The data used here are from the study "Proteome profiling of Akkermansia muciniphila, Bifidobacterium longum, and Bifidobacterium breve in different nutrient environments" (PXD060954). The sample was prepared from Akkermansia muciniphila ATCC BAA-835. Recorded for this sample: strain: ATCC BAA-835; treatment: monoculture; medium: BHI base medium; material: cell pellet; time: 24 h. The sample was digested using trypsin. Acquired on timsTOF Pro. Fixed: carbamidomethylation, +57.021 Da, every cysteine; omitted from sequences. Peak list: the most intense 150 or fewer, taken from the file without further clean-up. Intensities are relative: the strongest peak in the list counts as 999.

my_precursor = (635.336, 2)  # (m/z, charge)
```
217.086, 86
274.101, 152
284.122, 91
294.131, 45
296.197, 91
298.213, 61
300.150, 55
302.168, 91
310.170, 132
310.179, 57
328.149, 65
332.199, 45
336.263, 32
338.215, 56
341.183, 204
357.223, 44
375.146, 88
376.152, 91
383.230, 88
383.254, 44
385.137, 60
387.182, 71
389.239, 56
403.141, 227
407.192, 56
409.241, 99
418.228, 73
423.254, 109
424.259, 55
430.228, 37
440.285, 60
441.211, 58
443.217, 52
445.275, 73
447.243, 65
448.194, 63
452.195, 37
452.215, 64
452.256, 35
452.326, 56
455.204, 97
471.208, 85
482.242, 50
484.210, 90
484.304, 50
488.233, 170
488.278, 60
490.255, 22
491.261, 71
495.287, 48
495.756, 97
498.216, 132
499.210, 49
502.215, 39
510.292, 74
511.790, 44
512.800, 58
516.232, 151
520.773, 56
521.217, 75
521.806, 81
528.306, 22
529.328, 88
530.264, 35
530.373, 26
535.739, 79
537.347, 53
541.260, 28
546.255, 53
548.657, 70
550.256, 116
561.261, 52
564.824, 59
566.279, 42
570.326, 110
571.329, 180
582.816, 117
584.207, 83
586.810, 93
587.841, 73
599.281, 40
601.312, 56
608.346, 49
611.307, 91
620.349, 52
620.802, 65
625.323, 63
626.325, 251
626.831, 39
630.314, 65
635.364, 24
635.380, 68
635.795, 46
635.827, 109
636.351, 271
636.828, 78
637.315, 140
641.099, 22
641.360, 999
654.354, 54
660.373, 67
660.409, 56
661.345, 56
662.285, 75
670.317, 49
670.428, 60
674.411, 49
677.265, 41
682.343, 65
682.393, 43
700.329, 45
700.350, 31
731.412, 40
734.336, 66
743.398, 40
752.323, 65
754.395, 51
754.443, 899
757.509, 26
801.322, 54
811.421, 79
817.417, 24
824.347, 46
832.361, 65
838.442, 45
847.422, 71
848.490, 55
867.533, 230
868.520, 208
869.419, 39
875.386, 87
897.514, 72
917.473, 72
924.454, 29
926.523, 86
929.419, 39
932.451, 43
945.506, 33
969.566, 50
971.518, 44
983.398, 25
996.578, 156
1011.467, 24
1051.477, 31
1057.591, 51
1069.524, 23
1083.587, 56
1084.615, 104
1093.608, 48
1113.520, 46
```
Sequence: GESELIAFLYK 0.99
Mods: none | Chemical formula: C60H92N12O18 | Backbone bonds with an ion: 8 of 10 | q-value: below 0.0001 | Species: Akkermansia muciniphila | Residues whose order the peaks leave open: G1-E2, Y10-K11
Fragment annotation: 274.101 b3+, 298.213 int(LIA), 310.179 y2+, 375.146 a4+, 385.137 b4-H2O+, 403.141 b4+, 423.254 y3+, 424.259 y3+ iso1, 445.275 int(LIAF), 488.233 a5+, 498.216 b5-H2O+, 516.232 b5+, 570.326 y4+, 611.307 b6-H2O+, 626.325 parent-H2O++, 626.831 parent-H2O++ iso1, 641.360 y5+, 682.343 b7-H2O+, 700.350 b7+, 754.443 y6+, 847.422 b8+, 867.533 y7+, 996.578 y8+, 1083.587 y9+